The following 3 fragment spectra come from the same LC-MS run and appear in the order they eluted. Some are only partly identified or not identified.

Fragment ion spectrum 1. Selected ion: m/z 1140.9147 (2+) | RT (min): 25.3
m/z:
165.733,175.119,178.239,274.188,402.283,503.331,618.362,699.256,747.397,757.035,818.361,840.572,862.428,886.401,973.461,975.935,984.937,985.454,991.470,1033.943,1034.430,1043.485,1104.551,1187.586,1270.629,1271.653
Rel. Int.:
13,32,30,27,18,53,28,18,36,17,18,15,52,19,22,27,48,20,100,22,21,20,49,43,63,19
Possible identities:
* ES(ph)SES(ph)TNTT(ph)IEDEDTKVR - 0.15
* ES(ph)S(ph)ESTNTT(ph)IEDEDTKVR - 0.15
* ESS(ph)ES(ph)TNTT(ph)IEDEDTKVR - 0.10
* ESS(ph)EST(ph)NTT(ph)IEDEDTKVR - 0.10
These differ only in where the modification sits.
Ions assigned (best match): 175.119 [y1] | 274.188 [y2] | 402.283 [y3] | 503.331 [y4] | 618.362 [y5] | 747.397 [y6] | 862.428 [y7] | 973.461 [y8-H2O] | 991.470 [y8] | 1104.551 [y9] | 1187.586 [y10-H3PO4]

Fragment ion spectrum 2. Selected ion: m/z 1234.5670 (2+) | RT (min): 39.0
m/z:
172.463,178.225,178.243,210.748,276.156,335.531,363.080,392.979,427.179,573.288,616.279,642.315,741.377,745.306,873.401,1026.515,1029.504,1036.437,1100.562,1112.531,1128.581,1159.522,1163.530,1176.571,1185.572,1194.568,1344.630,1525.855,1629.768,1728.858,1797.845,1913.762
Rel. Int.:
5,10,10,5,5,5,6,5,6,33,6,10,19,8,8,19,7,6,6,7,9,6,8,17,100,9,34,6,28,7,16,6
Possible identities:
* GSGREEEKGVVTNGLDVS(ph)PAEEK at M+1 - 0.90
Ions assigned: 276.156 [y2] | 573.288 [y5] | 616.279 [b6] | 642.315 [y6-H3PO4] | 741.377 [y7-H3PO4] | 745.306 [b7] | 873.401 [b8] | 1026.515 [y10-H3PO4] | 1029.504 [b10] | 1128.581 [b11]

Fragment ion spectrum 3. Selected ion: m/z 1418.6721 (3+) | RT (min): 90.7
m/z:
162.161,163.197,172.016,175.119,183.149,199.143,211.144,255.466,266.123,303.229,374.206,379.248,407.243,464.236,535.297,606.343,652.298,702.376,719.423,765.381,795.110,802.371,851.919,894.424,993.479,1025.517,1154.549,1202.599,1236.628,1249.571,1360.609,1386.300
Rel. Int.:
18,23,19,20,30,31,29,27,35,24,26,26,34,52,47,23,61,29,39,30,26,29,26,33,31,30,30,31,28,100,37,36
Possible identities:
* GLVHQAIC(cam)NLNIT(ph)LPIYAKESESDQEPEEEIGMTSEK at M+1 - 0.35
* GLVHQAIC(cam)NLNITLPIYAKESES(ph)DQEPEEEIGMTSEK at M+1 - 0.20
* GLVHQAIC(cam)NLNITLPIYAKES(ph)ESDQEPEEEIGMTSEK at M+1 - 0.20
* GLVHQAIC(cam)NLNITLPIY(ph)AKESESDQEPEEEIGMTSEK at M+1 - 0.05
These differ only in where the modification sits.
Ions assigned (best match): 183.149 [LP-CO internal] | 211.144 [LP internal] | 266.123 [HQ internal] | 374.206 [PIY internal] | 379.248 [a4] | 407.243 [b4] | 464.236 [y4] | 535.297 [b5] | 606.343 [b6] | 652.298 [y6] | 719.423 [b7] | 765.381 [y7] | 894.424 [y8] | 993.479 [b9] | 1202.599 [b11-H2O] | 1249.571 [y11] | 1360.609 [y12-H2O]

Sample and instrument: This sample is of Mus musculus origin. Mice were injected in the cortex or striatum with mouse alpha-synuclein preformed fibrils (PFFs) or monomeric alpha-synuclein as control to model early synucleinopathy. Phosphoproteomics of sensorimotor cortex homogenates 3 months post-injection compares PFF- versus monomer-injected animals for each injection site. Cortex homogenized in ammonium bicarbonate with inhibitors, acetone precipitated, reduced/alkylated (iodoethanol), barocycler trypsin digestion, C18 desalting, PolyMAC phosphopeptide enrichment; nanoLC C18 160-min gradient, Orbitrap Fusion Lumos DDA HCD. Sample details: strain: C57; material: sensorimotor cortex homogenate; treatment: alpha-synuclein preformed fibrils; time: 3 months post-injection; extract: phosphopeptide enrichment (PolyMAC). Enzyme: trypsin. Measured on Orbitrap Fusion Lumos (HCD).